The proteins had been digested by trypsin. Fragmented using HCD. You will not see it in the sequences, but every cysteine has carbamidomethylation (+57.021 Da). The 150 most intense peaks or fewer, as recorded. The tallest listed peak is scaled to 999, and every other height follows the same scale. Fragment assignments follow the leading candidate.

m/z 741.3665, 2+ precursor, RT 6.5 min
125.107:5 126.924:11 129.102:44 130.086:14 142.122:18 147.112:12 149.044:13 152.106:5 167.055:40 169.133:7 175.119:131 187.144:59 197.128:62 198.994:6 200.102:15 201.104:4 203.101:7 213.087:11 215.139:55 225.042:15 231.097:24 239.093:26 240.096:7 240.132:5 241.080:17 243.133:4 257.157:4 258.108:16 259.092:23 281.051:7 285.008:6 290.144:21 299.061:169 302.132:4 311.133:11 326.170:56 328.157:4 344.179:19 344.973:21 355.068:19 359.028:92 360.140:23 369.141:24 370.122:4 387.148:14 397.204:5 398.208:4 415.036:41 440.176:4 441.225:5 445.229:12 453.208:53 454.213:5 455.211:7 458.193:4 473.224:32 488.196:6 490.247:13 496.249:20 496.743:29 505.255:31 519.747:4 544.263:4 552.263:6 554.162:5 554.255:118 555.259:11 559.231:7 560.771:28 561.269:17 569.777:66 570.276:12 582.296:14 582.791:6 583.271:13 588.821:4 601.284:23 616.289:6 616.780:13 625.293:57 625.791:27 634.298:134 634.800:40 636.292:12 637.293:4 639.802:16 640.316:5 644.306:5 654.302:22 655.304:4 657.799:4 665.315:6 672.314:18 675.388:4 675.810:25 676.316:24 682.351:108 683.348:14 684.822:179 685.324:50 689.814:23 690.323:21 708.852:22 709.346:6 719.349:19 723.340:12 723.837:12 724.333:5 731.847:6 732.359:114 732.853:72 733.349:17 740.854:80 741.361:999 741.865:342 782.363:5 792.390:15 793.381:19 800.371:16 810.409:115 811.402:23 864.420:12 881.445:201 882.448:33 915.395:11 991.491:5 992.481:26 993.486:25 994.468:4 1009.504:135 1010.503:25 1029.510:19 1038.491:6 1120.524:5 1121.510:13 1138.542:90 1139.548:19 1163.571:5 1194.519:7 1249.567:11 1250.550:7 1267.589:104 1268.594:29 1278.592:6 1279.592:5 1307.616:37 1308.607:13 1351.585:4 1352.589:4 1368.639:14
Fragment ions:
175.119 → y_1
290.144 → y_2
453.208 → y_3
554.255 → y_4
682.351 → y_5
810.409 → y_6
881.445 → y_7
441.225 → y_7(2+)
1009.504 → y_8
505.255 → y_8(2+)
1138.542 → y_9
569.777 → y_9(2+)
1267.589 → y_10
634.298 → y_10(2+)
1368.639 → y_11
684.822 → y_11(2+)
215.139 → b_2
344.179 → b_3
473.224 → b_4
601.284 → b_5
672.314 → b_6
800.371 → b_7
1029.510 → b_9
1307.616 → b_11
654.302 → b_11(2+)
665.315 → y_5-NH3
792.390 → y_6-H2O
793.381 → y_6-NH3
864.420 → y_7-NH3
991.491 → y_8-H2O
992.481 → y_8-NH3
496.249 → y_8-H2O(2+)
496.743 → y_8-NH3(2+)
1120.524 → y_9-H2O
1121.510 → y_9-NH3
560.771 → y_9-H2O(2+)
1249.567 → y_10-H2O
1250.550 → y_10-NH3
625.293 → y_10-H2O(2+)
675.810 → y_11-H2O(2+)
197.128 → b_2-H2O
326.170 → b_3-H2O
455.211 → b_4-H2O
583.271 → b_5-H2O
782.363 → b_7-H2O
187.144 → a_2
445.229 → a_4
732.359 → precursor-H2O(2+)
741.361 → precursor(2+)
200.102 → int QA
203.101 → int TE-CO
213.087 → int TE-H2O
231.097 → int TE
240.096 → int EQ-H2O
241.080 → int EE-H2O
258.108 → int EQ
259.092 → int EE
360.140 → int TEE
369.141 → int EEQ-H2O
387.148 → int EEQ
488.196 → int TEEQ
201.104 → int QA 13C
454.213 → y_3 13C
555.259 → y_4 13C
561.269 → y_9-H2O(2+) 13C
570.276 → y_9(2+) 13C
625.791 → y_10-H2O(2+) 13C
634.800 → y_10(2+) 13C
676.316 → y_11-H2O(2+) 13C
685.324 → y_11(2+) 13C
741.865 → precursor(2+) 13C
882.448 → y_7 13C
993.486 → y_8-NH3 13C
1010.503 → y_8 13C
1139.548 → y_9 13C
1268.594 → y_10 13C
Plausible peptides:
1. LTEEQAQKTYDR | 99%
Modified residues: none | Calculated mass: 1480.7158 Da | Explained intensity: 78% | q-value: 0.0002